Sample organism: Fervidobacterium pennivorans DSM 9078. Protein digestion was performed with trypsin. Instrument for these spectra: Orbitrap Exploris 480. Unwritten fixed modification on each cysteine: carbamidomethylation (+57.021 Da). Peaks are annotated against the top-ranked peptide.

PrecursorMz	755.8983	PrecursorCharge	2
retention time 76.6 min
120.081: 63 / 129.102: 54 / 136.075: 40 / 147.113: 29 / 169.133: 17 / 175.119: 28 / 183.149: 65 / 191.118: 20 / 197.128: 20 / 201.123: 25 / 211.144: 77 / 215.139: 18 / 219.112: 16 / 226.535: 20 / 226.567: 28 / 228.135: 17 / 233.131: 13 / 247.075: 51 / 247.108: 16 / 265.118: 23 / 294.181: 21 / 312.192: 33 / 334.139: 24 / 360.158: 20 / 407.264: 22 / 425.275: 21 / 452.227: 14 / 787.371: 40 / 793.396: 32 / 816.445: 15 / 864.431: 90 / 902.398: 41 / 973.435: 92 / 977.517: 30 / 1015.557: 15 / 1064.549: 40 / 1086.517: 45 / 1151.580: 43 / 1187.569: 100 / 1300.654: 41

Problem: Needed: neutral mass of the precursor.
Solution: Neutral mass = 2 × (m/z − 1.00728) = 1509.782 Da.

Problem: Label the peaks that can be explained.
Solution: y1 +R at 175.119, y7 at 787.371, y8 +D at 902.398, y9 +A at 973.435, y10 +I at 1086.517, y11 +T at 1187.569, y12 +I at 1300.654, b2 +IP at 211.144, b4 +IT at 425.275, b4-18 at 407.264, a2 at 183.149, internal-AF-28 at 191.118, internal-IT-18 at 197.128, internal-IT at 215.139, internal-AF at 219.112, internal-PIT-18 at 294.181, internal-PIT at 312.192, immonium F at 120.081, immonium Y at 136.075

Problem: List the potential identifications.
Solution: IPITIADSYGSAFR, near certain, 99%

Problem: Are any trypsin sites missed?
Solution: No site was missed.

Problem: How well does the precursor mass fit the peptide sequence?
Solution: By calculation the m/z is 755.8986, which means an error of -0.5 ppm.

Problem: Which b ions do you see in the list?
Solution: b2 and b4.

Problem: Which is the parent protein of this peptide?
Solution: 2-polyprenylphenol hydroxylase-like oxidoreductase (Ferpe_0434, H9UAN1), residues 50 to 63.